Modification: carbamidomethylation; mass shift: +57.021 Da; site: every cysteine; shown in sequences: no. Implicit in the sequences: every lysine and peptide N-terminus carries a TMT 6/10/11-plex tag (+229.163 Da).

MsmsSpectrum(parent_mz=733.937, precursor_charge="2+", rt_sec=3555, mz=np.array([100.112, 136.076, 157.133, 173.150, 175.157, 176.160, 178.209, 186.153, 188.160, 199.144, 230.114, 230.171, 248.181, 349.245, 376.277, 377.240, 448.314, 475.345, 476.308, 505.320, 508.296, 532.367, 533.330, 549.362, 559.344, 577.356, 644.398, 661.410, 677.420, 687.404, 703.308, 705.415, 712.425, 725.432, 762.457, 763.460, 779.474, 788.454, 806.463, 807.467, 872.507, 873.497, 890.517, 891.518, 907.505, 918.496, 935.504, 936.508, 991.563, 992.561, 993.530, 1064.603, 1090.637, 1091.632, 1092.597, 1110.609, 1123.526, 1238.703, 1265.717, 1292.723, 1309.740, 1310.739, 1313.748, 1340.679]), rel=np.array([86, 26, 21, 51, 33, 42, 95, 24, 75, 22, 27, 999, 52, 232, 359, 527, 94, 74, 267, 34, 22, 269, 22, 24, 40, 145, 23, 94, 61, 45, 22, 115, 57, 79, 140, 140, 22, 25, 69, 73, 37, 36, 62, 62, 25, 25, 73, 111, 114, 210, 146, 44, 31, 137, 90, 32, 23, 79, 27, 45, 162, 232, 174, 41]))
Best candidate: FVTQTEGVK
Assignment confidence: confident
Competing matches: none
Mods: only the fixed ones; Formula: C61[13C]8H113N13[15N]2O19; Calculated mass: 1465.8546 Da; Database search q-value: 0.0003; Protein: Vitellogenin domain-containing protein (APOB, A0ABI7X5H2); Protein positions: 1030-1038; Species: Felis catus; Order not shown by the fragments: none
Peaks accounted for: {"230.17": "intact tag", "377.24": "b1", "376.28": "y1", "532.37": "y3", "476.31": "b2", "349.25": "a1", "577.36": "b3", "762.46": "y5", "705.42": "b4", "991.56": "y7", "448.31": "a2", "661.41": "y4", "475.35": "y2", "935.50": "b6", "806.46": "b5", "891.52": "y6 isotope", "890.52": "y6", "677.42": "a4", "687.40": "b4-H2O", "559.34": "b3-H2O", "872.51": "y6-H2O", "873.50": "y6-NH3", "1090.64": "y8", "230.11": "internal TQ", "788.45": "b5-H2O", "907.51": "a6", "549.36": "a3"}

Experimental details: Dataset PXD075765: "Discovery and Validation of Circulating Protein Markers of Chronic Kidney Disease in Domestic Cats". The sample was taken from Felis catus. The study sought serum protein biomarkers for early detection of chronic kidney disease in domestic cats. Serum from cats with chronic kidney disease and healthy control cats was profiled by shotgun proteomics in two independent cohorts. Protein digestion was performed with trypsin. Instrument = Orbitrap Fusion Lumos.